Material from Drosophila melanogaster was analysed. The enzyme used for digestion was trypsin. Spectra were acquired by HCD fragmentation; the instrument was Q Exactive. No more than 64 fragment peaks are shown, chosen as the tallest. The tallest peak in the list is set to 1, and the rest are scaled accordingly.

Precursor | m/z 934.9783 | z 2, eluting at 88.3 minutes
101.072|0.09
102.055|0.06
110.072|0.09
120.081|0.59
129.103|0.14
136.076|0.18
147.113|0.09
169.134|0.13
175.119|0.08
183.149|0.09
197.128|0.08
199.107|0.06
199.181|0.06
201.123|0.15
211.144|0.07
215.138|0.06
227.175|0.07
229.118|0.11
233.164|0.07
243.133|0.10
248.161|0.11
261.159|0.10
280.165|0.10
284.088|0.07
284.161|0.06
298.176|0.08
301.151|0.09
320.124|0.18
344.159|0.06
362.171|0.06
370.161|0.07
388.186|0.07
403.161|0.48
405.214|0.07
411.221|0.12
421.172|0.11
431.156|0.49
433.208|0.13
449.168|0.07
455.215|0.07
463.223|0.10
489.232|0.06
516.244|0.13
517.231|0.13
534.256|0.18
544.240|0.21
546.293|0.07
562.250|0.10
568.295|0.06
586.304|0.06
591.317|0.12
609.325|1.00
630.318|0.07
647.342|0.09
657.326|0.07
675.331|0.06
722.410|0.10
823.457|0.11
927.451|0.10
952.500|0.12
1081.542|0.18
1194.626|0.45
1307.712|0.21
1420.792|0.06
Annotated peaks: 609.325 [y5], 120.081 [immonium F], 431.156 [b4-H2O], 1194.626 [y10], 544.240 [b5-H2O], 1307.712 [y11], 534.256 [a5], 1081.542 [y9], 320.124 [int(N[Deamidated]GF)], 136.076 [immonium Y], 129.103 [y1-H2O], 433.208 [int(N[Deamidated]GFL)], 591.317 [y5-H2O], 952.500 [y8], 411.221 [y3], 823.457 [y7], 421.172 [a4], 248.161 [y2], 463.223 [int(PTYT)], 562.250 [b5], 722.410 [y6], 261.159 [int(FL)], 243.133 [int(LE)], 183.149 [int(LP-CO)], 147.113 [y1], 647.342 [a6], 197.128 [int(TL-H2O)], 227.175 [int(LI)], 211.144 [int(LP)], 233.164 [int(FL-CO)], 657.326 [b6-H2O], 449.168 [b4], 284.088 [b3-H2O], 1420.792 [y12], 215.138 [int(TL)], 199.181 [int(LI-CO)], 199.107 [int(PT)], 675.331 [b6], 102.055 [a1], 362.171 [int(PTY)], 344.159 [int(PTY-H2O)]
ID: EN[Deamidated]GFLILEETLPTYTK
Chance of being right: 98%
Competing matches: none
Formula: C86H133N17O29 | Calculated mass: 1867.9455 Da | Explained intensity: 72%